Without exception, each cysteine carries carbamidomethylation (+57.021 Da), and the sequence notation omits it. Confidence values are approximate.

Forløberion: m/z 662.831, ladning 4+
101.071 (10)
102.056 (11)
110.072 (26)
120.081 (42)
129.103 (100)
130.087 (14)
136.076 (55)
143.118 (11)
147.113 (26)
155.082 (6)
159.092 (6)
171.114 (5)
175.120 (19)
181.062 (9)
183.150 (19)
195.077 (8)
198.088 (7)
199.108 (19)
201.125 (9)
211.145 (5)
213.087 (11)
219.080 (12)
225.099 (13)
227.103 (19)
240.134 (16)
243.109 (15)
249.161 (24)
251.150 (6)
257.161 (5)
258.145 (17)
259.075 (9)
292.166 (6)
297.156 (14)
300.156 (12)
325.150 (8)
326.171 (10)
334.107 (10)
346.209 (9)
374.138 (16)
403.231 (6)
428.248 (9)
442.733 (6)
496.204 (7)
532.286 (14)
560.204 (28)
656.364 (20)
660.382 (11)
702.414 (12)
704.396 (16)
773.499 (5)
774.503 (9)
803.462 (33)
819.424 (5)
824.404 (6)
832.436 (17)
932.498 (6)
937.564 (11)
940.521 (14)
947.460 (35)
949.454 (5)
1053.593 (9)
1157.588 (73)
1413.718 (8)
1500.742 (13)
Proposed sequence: LYKEGLLDPEM(+15.99)ADPIDGDKWAQK [0.90]
Formula: C118H182N28O39S
Calculated mass: 2647.2840 Da
Explained intensity: 53%
Cleavages seen: 9 of 22
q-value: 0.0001
Peak annotations: 147.113 [y1] | 346.209 [y3] | 532.286 [y4] | 660.382 [y5] | 832.436 [y7] | 947.460 [y8] | 1157.588 [y10] | 704.396 [b6] | 932.498 [b8] | 129.103 [y1-H2O] | 130.087 [y1-NH3] | 257.161 [y2-H2O] | 258.145 [y2-NH3] | 249.161 [a2] | 300.156 [internal EGL] | 326.171 [internal LDP] | 334.107 [internal M(+15.99)AD] | 374.138 [internal PEM(+15.99)] | 428.248 [internal KEGL] | 560.204 [internal PEM(+15.99)AD] | 101.071 [Imm-Q] | 102.056 [Imm-E] | 136.076 [Imm-Y] | 159.092 [Imm-W]
Probable co-eluting peptide: QNVFSGMGDLHTSIVLDR, 3+, precursor 663.67. Ions: 175.120 [y1] | 243.109 [b2] | 403.231 [y3] | 702.414 [y6] | 803.462 [y7] | 940.521 [y8] | 1413.718 [y13] | 1500.742 [y14]

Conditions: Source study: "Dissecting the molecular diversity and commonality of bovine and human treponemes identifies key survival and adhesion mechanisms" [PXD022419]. Sample conditions: organism: Treponema sp. T19; material: cell pellet. Proteolysis was carried out with trypsin. The instrument was Q Exactive.